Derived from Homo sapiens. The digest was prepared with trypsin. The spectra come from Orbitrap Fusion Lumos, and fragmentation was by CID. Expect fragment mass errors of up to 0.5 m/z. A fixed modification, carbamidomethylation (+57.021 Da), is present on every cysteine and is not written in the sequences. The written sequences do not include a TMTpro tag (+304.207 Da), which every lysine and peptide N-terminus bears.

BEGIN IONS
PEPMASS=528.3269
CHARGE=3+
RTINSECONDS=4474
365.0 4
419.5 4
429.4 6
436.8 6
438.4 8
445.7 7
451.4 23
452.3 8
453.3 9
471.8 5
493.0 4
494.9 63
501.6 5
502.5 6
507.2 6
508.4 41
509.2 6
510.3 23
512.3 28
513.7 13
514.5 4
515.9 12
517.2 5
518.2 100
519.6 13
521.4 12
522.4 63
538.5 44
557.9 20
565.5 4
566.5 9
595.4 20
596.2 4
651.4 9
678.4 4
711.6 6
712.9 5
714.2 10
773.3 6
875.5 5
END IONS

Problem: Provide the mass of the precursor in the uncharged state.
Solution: 1581.959 Da; that is (m/z − 1.00728) times 3.

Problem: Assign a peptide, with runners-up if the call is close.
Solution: LQISELSGK
P(correct): 0.99
Other possibilities: n/a

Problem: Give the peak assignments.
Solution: 419.5: y5++, 438.4: b5++, 451.4: y1, 452.3: y1 iso1, 494.9: b6++, 508.4: y2, 509.2: y2 iso1, 518.2: a2, 519.6: y7++, 522.4: precursor-H2O+++, 538.5: b7++, 557.9: b8-H2O++, 595.4: y3, 596.2: y3 iso1, 875.5: b5

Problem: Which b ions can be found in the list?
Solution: b5, b6 and b7.